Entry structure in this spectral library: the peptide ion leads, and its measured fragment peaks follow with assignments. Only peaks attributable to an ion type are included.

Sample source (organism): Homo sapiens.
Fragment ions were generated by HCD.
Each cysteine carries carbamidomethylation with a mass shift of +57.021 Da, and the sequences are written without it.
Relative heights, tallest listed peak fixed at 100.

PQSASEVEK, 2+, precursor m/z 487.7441
    129.1030  35 y1-H2O
    130.0870  22 y1-NH3
    147.1134  23 y1
    198.1244  17 a2
    199.0722  13 internal SE-H2O
    216.0984  9 internal QS
    217.0825  11 internal SE
    226.1195  55 b2
    229.1199  5 internal EV
    258.1457  29 y2-H2O
    276.1561  19 y2
    313.1512  5 b3
    316.1511  5 internal SEV
    375.1528  9 internal SASE
    375.2250  23 y3
    430.2124  10 y8-H2O^2
    479.2320  13 prec-NH3^2
    504.2678  4 y4
    591.3060  16 y5
    662.3310  15 y6
    731.3602  5 y7-H2O
    749.3701  100 y7
    860.4083  35 y8-NH3
    877.4244  11 y8
Probability correct: 99%

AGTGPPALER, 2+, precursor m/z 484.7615
    127.0864  8 internal GP-CO
    129.0656  8 b2
    141.0658  4 internal GT-H2O
    155.0813  9 internal GP
    159.0764  4 internal GT
    175.1194  18 y1
    212.1029  3 b3-H2O
    230.1145  6 b3
    269.1242  25 b4-H2O
    287.1360  2 b4
    293.1716  10 y5^2
    304.1604  6 y2
    341.6972  82 y6^2
    366.1768  6 b5-H2O
    411.7274  29 y8-H2O^2
    417.2452  7 y3
    440.2379  19 y9-H2O^2
    475.7539  9 prec-H2O^2
    488.2823  12 y4
    508.2735  2 internal PPALE
    585.3349  100 y5
    682.3882  88 y6
    739.4096  55 y7
    840.4534  3 y8
Probability correct: 99%

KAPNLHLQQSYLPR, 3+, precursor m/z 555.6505
    110.0721  21 Imm-H
    136.0764  17 Imm-Y
    175.1197  23 y1
    182.1295  9 b2-H2O
    183.1136  13 b2-NH3
    200.1404  14 b2
    212.1041  21 internal PN
    251.1516  11 internal LH
    255.1459  11 y2-NH3
    272.1728  33 y2
    325.1881  14 internal PNL
    331.1948  9 b6^2
    385.2570  14 y3
    462.2493  20 internal PNLH
    489.2693  8 y12^3
    548.3215  19 y4
    549.9734  12 prec-NH3^3
    571.3116  24 y9^2
    575.3347  15 internal PNLHL
    627.8539  11 y10^2
    635.3538  43 y5
    661.3813  13 b6
    684.8734  9 y11^2
    685.3762  10 y11^2 13C
    703.3891  9 internal PNLHLQ
    724.8926  16 y12-NH3^2
    733.4018  100 y12^2
    763.4129  45 y6
    768.9213  33 y13^2
    769.4213  40 y13^2 13C
    874.4510  12 y7-NH3
    891.4711  57 y7
    1004.5576  52 y8
    1141.6151  23 y9
Probability correct: 99%